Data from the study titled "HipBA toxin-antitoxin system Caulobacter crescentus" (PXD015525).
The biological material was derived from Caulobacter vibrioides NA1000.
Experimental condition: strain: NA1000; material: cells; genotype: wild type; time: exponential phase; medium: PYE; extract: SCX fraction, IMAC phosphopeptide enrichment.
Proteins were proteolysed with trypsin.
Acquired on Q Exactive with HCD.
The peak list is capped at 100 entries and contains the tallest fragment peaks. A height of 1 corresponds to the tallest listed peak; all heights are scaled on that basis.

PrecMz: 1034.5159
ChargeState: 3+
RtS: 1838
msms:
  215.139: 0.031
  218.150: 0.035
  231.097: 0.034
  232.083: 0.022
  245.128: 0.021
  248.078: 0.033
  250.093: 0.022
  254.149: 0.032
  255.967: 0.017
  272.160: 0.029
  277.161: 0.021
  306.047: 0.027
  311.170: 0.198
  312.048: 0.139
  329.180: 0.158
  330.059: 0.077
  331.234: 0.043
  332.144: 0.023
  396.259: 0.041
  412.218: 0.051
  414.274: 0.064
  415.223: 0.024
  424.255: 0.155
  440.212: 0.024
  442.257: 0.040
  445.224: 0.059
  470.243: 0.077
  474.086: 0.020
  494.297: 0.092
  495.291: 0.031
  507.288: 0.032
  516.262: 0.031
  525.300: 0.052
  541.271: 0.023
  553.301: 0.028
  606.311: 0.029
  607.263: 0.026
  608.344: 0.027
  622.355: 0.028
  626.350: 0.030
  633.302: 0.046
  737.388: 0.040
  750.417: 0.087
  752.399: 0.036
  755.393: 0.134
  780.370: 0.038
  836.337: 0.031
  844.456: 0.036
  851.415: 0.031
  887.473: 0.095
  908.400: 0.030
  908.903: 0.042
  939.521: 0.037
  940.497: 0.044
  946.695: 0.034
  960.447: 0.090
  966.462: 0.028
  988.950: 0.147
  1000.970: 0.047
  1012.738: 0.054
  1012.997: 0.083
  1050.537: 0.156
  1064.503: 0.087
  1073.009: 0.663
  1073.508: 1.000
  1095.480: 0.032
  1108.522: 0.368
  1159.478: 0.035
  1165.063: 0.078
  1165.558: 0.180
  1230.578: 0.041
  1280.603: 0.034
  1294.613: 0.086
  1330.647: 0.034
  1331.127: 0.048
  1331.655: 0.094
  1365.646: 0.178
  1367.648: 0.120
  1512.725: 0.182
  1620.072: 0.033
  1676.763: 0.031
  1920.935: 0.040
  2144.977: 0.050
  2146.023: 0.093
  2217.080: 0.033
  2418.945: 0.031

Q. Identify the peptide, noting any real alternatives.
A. GLGTITTEIAPAGPFYFAEDYHQQYLAK (99%)

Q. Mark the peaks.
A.
215.139 → int. TI
218.150 → y2
231.097 → int. TE
245.128 → int. PF
254.149 → int. LGT-18
272.160 → int. LGT
311.170 → b4-18
329.180 → b4
331.234 → y3
332.144 → int. TTE
414.274 → a5
424.255 → b5-18
442.257 → b5
470.243 → int. PAGPF
494.297 → y4
525.300 → b6-18
622.355 → y5
626.350 → b7-18
633.302 → int. PAGPFY
750.417 → y6
755.393 → b8-18
887.473 → y7
939.521 → b10-18
960.447 → y15^2
988.950 → y16^2
1050.537 → y8
1064.503 → y18-17^2
1073.009 → y18^2
1073.508 → y18^2+i
1108.522 → y19^2
1165.063 → y20^2
1165.558 → y9
1294.613 → y10
1330.647 → y23^2
1365.646 → y11
1512.725 → y12
2144.977 → y18